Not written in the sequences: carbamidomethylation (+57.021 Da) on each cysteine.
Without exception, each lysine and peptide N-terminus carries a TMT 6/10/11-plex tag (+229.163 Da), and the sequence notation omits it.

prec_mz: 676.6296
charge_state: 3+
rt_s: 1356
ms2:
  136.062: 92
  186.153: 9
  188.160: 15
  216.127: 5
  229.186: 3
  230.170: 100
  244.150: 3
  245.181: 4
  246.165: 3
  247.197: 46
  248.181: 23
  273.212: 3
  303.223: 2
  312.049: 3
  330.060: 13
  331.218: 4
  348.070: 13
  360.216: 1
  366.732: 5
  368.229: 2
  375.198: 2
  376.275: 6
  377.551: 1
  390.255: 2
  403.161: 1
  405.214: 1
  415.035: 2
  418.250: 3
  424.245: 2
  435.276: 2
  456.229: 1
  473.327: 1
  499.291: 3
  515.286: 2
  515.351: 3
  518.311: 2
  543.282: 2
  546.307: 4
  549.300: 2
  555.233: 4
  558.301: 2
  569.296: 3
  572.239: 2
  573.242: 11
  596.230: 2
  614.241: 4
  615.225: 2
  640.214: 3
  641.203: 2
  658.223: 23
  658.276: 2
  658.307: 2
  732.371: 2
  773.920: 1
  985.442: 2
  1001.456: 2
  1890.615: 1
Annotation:
y_1	376.275
y_4++	366.732
y_5++	424.245
b_1	331.218
b_2	418.250
b_3	546.307
b_5	732.371
y_2-NH3	515.351
a_1	303.223
a_2	390.255
a_3	518.311
cleaved tag	230.170
Peptide: TSQEGS(ph)S(ph)DDAERK, good, 90%
Elemental formula: C69[13C]8H130N20[15N]2O37P2
Error: +0.9 ppm
Share of listed intensity explained: 29%
Protein match: Transcriptional regulator ATRX (ATRX, P46100)
Protein's organism: Homo sapiens
Observed mass: 2026.867 Da

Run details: The sample analysed here came from Homo sapiens. Recorded for this sample: strain: SGBS; material: preadipocyte cells; extract: TiO2-enriched phosphopeptides; multiplexed conditions: control and GPR146 knockdown, 3 replicates each. Peptides were produced with trypsin as the protease. The peptide ions were fragmented by HCD; the mass spectrometer was Orbitrap Fusion Lumos.